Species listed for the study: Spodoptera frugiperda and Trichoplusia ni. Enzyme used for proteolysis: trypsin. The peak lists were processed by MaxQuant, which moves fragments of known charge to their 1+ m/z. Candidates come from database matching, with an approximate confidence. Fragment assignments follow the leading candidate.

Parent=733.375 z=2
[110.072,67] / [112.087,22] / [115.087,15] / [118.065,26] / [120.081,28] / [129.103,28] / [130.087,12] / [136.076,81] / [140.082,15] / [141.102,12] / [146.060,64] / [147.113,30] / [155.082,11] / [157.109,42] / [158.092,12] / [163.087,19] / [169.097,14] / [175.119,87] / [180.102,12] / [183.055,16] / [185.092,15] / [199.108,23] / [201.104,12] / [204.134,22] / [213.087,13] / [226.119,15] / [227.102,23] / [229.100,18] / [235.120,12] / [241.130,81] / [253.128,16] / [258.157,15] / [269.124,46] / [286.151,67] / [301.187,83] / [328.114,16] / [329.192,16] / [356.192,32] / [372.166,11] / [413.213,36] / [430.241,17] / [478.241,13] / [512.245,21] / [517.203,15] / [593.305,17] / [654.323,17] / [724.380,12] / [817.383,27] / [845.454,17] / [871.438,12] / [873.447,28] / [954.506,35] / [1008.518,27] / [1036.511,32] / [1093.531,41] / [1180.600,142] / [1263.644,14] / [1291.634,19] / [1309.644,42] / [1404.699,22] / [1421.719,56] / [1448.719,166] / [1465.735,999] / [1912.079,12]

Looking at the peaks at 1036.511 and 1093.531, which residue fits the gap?
The gap equals 57.020 and corresponds to glycine (G), which has a residue mass of 57.021.

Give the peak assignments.
175.119 y1+ +R, 430.241 y4+ +GPT, 593.305 y5+ +Y, 954.506 y8+ +FTL, 1180.600 y10+ +PE, 1309.644 y11+ +E, 286.151 b2+ +RE, 512.245 b4+ +PE, 873.447 b7+ +FTL, 1036.511 b8+ +Y, 1093.531 b9+ +G, 1291.634 b11+ +PT, 157.109 y1-H2O+, 158.092 y1-NH3+, 356.192 y3-NH3+, 413.213 y4-NH3+, 269.124 b2-NH3+, 258.157 a2+, 845.454 a7+, 1008.518 a8+, 1263.644 a11+, 1465.735 precursor+, 112.087 imm. R-NH3, 120.081 imm. F, 136.076 imm. Y

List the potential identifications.
REPEFTLYGPTR
Reliability: 99%
Other possibilities: n/a

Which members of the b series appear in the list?
b2, b4, b7, b8, b9 and b11.

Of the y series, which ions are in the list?
y1, y4, y5, y8, y10 and y11.

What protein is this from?
BOS complex subunit NCLN (LOC118266296, A0A9R0EWD3, Spodoptera frugiperda), residues 486 to 497 (other genes whose proteins hold it: 1).

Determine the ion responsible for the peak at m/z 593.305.
The signal at m/z 593.305 corresponds to y5+, namely the last 5 residues (YGPTR), charge 1+.